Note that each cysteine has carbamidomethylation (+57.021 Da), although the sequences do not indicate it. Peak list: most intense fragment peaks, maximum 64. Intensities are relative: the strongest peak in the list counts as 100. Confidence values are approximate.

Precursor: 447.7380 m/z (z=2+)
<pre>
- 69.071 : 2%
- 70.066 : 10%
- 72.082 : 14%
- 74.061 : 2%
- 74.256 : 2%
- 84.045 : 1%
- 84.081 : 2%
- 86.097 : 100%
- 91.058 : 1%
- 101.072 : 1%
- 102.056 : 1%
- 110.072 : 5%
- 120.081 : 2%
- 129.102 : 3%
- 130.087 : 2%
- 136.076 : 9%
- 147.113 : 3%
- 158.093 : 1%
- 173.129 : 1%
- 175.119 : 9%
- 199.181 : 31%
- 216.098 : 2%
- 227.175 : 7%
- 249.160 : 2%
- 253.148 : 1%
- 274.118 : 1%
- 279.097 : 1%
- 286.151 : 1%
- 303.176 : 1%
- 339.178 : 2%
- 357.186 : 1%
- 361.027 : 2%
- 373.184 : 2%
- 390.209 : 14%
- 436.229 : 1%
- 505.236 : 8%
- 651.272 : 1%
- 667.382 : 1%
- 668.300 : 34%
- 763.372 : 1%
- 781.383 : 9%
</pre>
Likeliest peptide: ILYDSQR (prob. 0.99)
PTMs: none | Intensity explained: 79% | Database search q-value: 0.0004 | Order not fixed by the main ion series: none
Peaks accounted for:
84.045  immonium Q-NH3
86.097  immonium L/I
101.072  immonium Q
136.076  immonium Y
158.093  y1-NH3
175.119  y1
199.181  a2
216.098  int(SQ)
227.175  b2
279.097  int(YD)
286.151  y2-NH3
303.176  y2
373.184  y3-NH3
390.209  y3
505.236  y4
651.272  y5-NH3
668.300  y5
763.372  y6-H2O
781.383  y6

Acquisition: Proteolytic enzyme: trypsin. Fragmentation | HCD.